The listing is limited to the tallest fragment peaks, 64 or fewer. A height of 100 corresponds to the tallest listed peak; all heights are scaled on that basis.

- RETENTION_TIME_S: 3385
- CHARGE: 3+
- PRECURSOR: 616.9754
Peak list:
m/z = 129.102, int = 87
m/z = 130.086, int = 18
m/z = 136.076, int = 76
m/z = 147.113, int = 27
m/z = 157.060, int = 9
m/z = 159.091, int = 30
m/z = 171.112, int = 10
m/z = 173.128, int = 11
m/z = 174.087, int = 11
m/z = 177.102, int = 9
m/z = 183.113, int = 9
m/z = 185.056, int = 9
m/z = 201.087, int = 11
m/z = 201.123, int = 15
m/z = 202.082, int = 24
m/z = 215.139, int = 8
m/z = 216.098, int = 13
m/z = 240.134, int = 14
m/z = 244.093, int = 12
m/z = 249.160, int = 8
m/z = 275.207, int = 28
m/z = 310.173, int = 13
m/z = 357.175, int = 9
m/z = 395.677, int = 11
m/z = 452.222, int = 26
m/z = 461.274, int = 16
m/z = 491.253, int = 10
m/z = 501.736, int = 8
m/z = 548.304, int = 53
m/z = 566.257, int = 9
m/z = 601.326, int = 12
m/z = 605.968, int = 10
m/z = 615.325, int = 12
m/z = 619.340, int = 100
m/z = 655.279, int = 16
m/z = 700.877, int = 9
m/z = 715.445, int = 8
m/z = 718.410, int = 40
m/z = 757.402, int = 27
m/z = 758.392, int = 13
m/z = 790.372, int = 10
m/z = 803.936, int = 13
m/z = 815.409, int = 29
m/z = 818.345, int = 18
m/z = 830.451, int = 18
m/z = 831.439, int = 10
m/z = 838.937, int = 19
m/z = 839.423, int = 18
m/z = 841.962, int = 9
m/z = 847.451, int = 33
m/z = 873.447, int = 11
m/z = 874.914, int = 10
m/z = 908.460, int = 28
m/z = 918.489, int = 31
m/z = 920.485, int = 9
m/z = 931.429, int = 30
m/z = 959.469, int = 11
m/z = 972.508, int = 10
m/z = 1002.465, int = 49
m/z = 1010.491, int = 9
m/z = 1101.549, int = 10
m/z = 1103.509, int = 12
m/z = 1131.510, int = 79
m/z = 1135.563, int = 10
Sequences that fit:
1. GDYYRYLAEVASGEKK | near certain, 99%
Molecular formula: C83H125N21O27
Theoretical neutral mass: 1847.9054 Da
Intensity explained: 63%
Protein: 14-3-3 protein eta (Ywhah, P68510)
Location: 128-143
Annotation: y6 = 619.340 | y1-H2O = 129.102 | b9 = 1131.510 | immonium Y = 136.076 | y5 = 548.304 | b8 = 1002.465 | y7 = 718.410 | y8 = 847.451 | y9 = 918.489 | b7 = 931.429 | y2 = 275.207 | y1 = 147.113 | y13²⁺ = 757.402 | y14²⁺ = 838.937 | y1-NH3 = 130.086 | b6 = 818.345 | b5 = 655.279 | y4 = 461.274 | y6²⁺ = 310.173 | internal ASG = 216.098 | a9 = 1103.509 | y6-H2O = 601.326 | internal AE = 201.087 | internal VA = 171.112 | b9²⁺ = 566.257 | b8²⁺ = 501.736

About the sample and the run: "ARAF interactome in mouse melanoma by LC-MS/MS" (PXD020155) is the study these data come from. Source species: Mus musculus. The sample: strain: NRAS-mutated mouse melanoma cells; material: cultured melanoma cells; medium: HAM F-12 with 10% fetal bovine serum; extract: anti-ARAF immunoprecipitation, on-bead tryptic digest. The protein sample was treated with trypsin for digestion. Instrument = Q Exactive HF-X; fragmentation = HCD.